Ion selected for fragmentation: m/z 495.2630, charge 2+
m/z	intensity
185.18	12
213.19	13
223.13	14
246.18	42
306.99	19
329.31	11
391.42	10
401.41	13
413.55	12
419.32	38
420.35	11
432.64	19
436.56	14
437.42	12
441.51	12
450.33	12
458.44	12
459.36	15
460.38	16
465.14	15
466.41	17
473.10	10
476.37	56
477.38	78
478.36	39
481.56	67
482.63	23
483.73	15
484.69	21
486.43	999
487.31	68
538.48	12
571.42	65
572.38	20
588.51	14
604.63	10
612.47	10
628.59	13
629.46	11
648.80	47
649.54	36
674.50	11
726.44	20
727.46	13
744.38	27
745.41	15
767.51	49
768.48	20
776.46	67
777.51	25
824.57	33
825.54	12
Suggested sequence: (+27.99)-HGPVPVEAR (prob. 0.85)
Mods: formylation on the N-terminus
Chemical formula: C43H68N14O13
Precursor mass error: +2.4 ppm
Explained intensity: 60%
Backbone bonds with an ion: 4 of 8
Taxon: Homo sapiens
Neutral mass: 988.511 Da
What each peak is:
185.18	12	unassigned
213.19	13	unassigned
223.13	14	unassigned
246.18	42	y2
306.99	19	unassigned
329.31	11	unassigned
391.42	10	unassigned
401.41	13	unassigned
413.55	12	unassigned
419.32	38	b4
420.35	11	b4 iso1
432.64	19	unassigned
436.56	14	unassigned
437.42	12	unassigned
441.51	12	unassigned
450.33	12	unassigned
458.44	12	unassigned
459.36	15	unassigned
460.38	16	unassigned
465.14	15	unassigned
466.41	17	unassigned
473.10	10	unassigned
476.37	56	unassigned
477.38	78	unassigned
478.36	39	unassigned
481.56	67	unassigned
482.63	23	unassigned
483.73	15	unassigned
484.69	21	unassigned
486.43	999	precursor-H2O^2
487.31	68	unassigned
538.48	12	unassigned
571.42	65	y5
572.38	20	y5 iso1
588.51	14	unassigned
604.63	10	unassigned
612.47	10	unassigned
628.59	13	unassigned
629.46	11	unassigned
648.80	47	unassigned
649.54	36	unassigned
674.50	11	unassigned
726.44	20	b7-H2O
727.46	13	unassigned
744.38	27	b7
745.41	15	b7 iso1
767.51	49	y7
768.48	20	y7 iso1
776.46	67	unassigned
777.51	25	unassigned
824.57	33	y8
825.54	12	y8 iso1

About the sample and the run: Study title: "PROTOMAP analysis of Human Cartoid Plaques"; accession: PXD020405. The sample was taken from Homo sapiens. Digestion protease: trypsin. Dissociation method: CID. The fragment scans are low resolution (about ±0.5 m/z).